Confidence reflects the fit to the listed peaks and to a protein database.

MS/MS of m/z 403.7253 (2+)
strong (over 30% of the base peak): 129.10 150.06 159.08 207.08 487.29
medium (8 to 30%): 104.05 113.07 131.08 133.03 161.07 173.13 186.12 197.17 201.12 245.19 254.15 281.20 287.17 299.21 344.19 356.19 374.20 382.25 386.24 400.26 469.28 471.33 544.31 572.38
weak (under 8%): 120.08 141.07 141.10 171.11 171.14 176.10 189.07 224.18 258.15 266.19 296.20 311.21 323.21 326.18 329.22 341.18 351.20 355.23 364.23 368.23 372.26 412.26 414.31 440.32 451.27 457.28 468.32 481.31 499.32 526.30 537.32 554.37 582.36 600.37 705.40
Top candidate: TGKISIGM
Confidence: 99%
Other possibilities: n/a
Modified residues: none
Elemental formula: C34H63N9O11S
Monoisotopic mass: 805.4368 Da
Mass error: -0.9 ppm
Matched intensity: 61%
Bond coverage: 7 of 7
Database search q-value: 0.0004
Taxon: Caenorhabditis elegans
Measured neutral mass: 805.436 Da
Peak labels: imm(M) = 104.05 | a2 = 131.08 | b2-H2O = 141.07 | y1 = 150.06 | b2 = 159.08 | int IG = 171.11 | int IS-CO = 173.13 | int GK = 186.12 | y2-H2O = 189.07 | int IS = 201.12 | y2 = 207.08 | int SIG = 258.15 | b3 = 287.17 | int GKI = 299.21 | int KIS-H2O = 311.21 | int KIS = 329.22 | y7-H2O²⁺ = 344.19 | a4 = 372.26 | b4-H2O = 382.25 | int GKIS = 386.24 | b4 = 400.26 | b5-H2O = 469.28 | b5 = 487.29 | a6 = 572.38 | b6-H2O = 582.36 | b6 = 600.37 | y7 = 705.40

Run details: The sample was prepared from Caenorhabditis elegans. Conditions of this sample: strain: syp-4::ha(ie29); gfp::cosa-1(meIs8); genotype: HA-tagged SYP-4, GFP-tagged COSA-1; material: meiotic nuclei from germline; time: young adult (48 hours after L1); medium: peptone-enriched nematode growth medium with E. coli OP50; treatment: bait: anti-HA antibody (SYP-4::HA); extract: anti-HA immunoprecipitation, in-gel digestion. The protein sample was treated with chymotrypsin for digestion.